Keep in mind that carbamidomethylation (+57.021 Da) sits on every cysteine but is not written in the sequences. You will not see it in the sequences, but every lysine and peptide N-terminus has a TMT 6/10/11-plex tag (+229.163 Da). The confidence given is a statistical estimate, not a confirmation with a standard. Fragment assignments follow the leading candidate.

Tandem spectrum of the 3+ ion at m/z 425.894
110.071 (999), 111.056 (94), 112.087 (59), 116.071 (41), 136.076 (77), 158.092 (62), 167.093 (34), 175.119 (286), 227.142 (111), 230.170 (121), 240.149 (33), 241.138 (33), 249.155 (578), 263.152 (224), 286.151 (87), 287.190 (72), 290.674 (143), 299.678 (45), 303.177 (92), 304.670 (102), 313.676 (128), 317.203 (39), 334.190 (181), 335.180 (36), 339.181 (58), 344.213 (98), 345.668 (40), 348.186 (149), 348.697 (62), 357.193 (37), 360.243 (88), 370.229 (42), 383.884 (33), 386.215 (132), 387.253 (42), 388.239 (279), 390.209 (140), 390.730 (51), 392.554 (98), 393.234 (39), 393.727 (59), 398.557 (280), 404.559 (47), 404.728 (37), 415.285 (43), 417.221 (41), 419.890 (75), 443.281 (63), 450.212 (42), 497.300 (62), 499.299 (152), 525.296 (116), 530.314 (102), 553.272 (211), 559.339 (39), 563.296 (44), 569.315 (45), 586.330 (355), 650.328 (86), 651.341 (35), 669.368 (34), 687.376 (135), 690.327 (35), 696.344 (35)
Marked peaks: H immonium (110.071), y5-CH4SO (586.330), y1 (175.119), b2 (388.239), b3++ (263.152), y4-CH4SO (499.299), b5-H2O++ (348.186), y6-CH4SO (687.376), y3-CH4SO (386.215), b4++ (313.676), whole tag (230.170), b3 (525.296), b4-H2O++ (304.670), y2 (303.177), a2 (360.243), y2-NH3 (286.151), y5 (650.328), precursor-H2O+++ (419.890), b1 (287.190), a3 (497.300), y1-NH3 (158.092), R-NH3 immonium (112.087), precursor-CH4SO+++ (404.559), y4 (563.296), b2-H2O (370.229), y3 (450.212), b5++ (357.193), b6-H2O++ (404.728)
Candidate: GTHTSLM[Oxidation]QR
Match probability: 99%
Molecular formula: C49[13C]4H91N16[15N]O17S | Theoretical neutral mass: 1274.6604 Da | Matched intensity: 57% | Precursor neutral mass: 1274.660 Da

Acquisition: Sample source (organism): Gallus gallus. Recorded for this sample: strain: specific-pathogen-free chicken; material: bursa of Fabricius; fraction: 8. Digestion: trypsin. Mass spectrometer: Q Exactive Plus. Fragmentation method: HCD.